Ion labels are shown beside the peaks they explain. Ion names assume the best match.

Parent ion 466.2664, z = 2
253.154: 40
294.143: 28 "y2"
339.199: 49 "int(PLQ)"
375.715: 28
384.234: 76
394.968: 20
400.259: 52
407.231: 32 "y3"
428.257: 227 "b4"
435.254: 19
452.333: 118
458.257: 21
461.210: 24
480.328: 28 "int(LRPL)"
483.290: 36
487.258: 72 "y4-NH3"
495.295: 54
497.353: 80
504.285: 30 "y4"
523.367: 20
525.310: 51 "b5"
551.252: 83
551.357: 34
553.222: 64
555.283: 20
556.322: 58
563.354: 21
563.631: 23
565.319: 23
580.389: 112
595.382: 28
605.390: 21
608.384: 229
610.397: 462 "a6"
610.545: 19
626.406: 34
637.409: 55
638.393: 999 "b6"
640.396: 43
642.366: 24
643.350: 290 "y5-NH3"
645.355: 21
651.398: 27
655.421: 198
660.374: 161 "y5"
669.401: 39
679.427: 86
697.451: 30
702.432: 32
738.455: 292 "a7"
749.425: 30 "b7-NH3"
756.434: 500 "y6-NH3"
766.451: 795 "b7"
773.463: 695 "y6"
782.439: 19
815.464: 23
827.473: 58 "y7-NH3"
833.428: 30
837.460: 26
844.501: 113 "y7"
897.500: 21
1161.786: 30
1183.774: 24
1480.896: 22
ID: SALRPLQF
Probability correct: 0.99
Elemental formula: C43H70N12O11 | Theoretical neutral mass: 930.5287 Da | Cleavages seen: 7 of 7 | Measured neutral mass: 930.518 Da | Cleavage: one end was not made by the enzyme | Stretches of unproven order: none

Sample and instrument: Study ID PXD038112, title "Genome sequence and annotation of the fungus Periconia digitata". The sample comes from Periconia digitata. Sample conditions: strain: Y3 (CNCM I-4278); material: mycelium. Protease: trypsin. Acquisition instrument: timsTOF Pro.